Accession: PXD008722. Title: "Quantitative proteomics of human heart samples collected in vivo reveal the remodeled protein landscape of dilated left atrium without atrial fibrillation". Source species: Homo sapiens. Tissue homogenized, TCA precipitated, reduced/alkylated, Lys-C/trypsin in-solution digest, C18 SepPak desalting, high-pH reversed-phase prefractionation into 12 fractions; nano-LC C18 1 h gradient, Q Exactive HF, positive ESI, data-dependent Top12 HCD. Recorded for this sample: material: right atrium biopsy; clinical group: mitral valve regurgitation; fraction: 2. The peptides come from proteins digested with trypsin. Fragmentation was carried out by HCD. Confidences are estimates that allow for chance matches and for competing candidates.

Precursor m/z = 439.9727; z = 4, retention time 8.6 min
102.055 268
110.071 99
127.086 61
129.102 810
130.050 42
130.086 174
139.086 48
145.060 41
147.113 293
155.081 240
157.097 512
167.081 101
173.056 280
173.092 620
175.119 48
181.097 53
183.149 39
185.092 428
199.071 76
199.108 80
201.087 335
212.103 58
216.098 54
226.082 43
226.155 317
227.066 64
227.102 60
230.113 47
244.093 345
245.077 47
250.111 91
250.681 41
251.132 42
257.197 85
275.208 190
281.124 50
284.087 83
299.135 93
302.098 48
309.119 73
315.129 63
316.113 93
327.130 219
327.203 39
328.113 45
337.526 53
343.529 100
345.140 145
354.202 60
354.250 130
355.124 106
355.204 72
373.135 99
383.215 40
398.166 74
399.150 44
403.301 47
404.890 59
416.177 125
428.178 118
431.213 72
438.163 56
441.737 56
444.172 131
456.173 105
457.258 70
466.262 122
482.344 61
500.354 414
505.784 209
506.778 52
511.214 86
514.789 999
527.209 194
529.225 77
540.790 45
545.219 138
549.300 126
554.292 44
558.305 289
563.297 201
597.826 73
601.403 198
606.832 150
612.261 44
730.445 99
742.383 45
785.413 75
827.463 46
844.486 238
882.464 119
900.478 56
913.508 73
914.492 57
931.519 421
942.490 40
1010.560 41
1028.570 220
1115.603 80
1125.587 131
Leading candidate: AEDGATPSPSNETPKKK
Confidence: confident, 99%
Close rivals: n/a
Error: -1.3 ppm | Bond coverage: 15 of 16 | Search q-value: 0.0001 | Protein: Myristoylated alanine-rich C-kinase substrate (MARCKS, P29966) | Protein positions: 138-154 | Protein's organism: Homo sapiens | Measured neutral mass: 1755.862 Da
Matched peaks: 514.789 = y9++, 129.102 = y1-H2O, 173.092 = a2, 157.097 = internal-PS-CO, 185.092 = internal-PS, 931.519 = y8, 500.354 = y4, 244.093 = internal-NE, 201.087 = b2, 226.155 = internal-PK, 147.113 = y1, 558.305 = y10++, 173.056 = internal-DG, 102.055 = imm E, 844.486 = y7, 1028.570 = y9, 505.784 = y9-H2O++, 601.403 = y5, 527.209 = b6-H2O, 275.208 = y2, 130.086 = y1-NH3, 606.832 = y11++, 345.140 = a4, 545.219 = b6, 444.172 = b5, 354.250 = internal-PKK, 549.300 = y10-H2O++, 416.177 = a5, 466.262 = y8++, 428.178 = internal-PSNE, 355.124 = b4-H2O, 167.081 = internal-PS-H2O, 343.529 = y9+++, 730.445 = y6, 373.135 = b4, 299.135 = internal-PSN, 316.113 = b3, 257.197 = y2-H2O, 284.087 = internal-EDG-H2O, 1115.603 = y10, 199.108 = internal-TP, 529.225 = internal-PSNET, 913.508 = y8-H2O, 597.826 = y11-H2O++, 457.258 = y8-H2O++, 227.066 = internal-ED-H2O, 482.344 = y4-H2O, 404.890 = y11+++, 212.103 = internal-GAT-H2O, 914.492 = y8-NH3, 216.098 = internal-NE-CO, 181.097 = internal-TP-H2O, 281.124 = internal-PSN-H2O, 302.098 = internal-EDG, 245.077 = internal-ED, 230.113 = internal-GAT, 403.301 = y3, 827.463 = y7-NH3, 612.261 = internal-PSPSNE, 226.082 = internal-NE-H2O, 250.681 = y4++, 1010.560 = y9-H2O, 145.060 = internal-DG-CO, 327.203 = internal-TPK